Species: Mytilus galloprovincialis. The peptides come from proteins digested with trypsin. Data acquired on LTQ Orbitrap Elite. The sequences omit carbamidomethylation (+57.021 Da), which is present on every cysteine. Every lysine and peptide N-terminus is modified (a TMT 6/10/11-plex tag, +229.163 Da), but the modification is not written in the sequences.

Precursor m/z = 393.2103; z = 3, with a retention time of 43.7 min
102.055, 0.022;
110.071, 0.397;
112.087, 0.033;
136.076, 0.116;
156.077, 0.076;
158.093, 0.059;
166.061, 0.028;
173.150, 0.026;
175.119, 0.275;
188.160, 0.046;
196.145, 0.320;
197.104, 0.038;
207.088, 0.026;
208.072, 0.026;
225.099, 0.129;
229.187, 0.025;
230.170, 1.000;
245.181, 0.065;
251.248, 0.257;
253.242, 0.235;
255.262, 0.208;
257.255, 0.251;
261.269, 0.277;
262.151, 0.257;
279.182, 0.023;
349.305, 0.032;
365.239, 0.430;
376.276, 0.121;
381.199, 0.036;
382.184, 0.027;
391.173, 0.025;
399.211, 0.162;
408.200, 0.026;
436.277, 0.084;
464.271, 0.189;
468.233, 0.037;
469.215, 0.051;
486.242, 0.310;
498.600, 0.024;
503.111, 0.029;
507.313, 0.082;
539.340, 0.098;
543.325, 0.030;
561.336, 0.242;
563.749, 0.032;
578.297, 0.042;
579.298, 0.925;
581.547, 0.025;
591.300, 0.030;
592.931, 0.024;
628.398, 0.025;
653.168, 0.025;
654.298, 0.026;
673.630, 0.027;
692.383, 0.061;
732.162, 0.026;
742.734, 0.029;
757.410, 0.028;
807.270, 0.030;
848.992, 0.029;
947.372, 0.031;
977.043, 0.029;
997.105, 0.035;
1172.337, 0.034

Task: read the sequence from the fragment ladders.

The neutral mass is 1176.609 Da for the 3+ precursor at m/z 393.2103.

y ladder, read from the C-terminal end, beginning with water plus a proton (19.018):
y1 175.119: +156.101 = R
y2 262.151: +87.032 = S
y3 399.211: +137.060 = H
y4 486.242: +87.031 = S
Mass difference, last y ion to MH+: 691.37 = unidentified residues

Reading from the N-terminal end, the b series starts at a proton (1.007):
b2 464.271: +463.264 = perhaps A + Y, or F + S, or H + P, after taking off the terminal +229.16 (order unknown)
b3 579.298: +115.027 = D
b4 692.383: +113.085 = L/I

Result: [463.264 Da]DLSHSR, incomplete where a mass is shown. L is written for L/I.

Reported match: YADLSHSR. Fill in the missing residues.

Gap 463.264 -> [TMT6plex]-YA (463.263)
The whole peptide comes to 1176.609 Da, against 1176.609 measured.

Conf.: 99%
Ion assignments: 110.071 (H immonium) | 112.087 (R-17 immonium) | 136.076 (Y immonium) | 158.093 (y1-17) | 175.119 (y1) | 197.104 (int(SH-28)) | 207.088 (int(SH-18)) | 225.099 (int(SH)) | 230.170 (tag ion) | 262.151 (y2) | 365.239 (a1) | 381.199 (y3-18) | 382.184 (y3-17) | 399.211 (y3) | 436.277 (a2) | 464.271 (b2) | 468.233 (y4-18) | 469.215 (y4-17) | 486.242 (y4) | 579.298 (b3) | 692.383 (b4)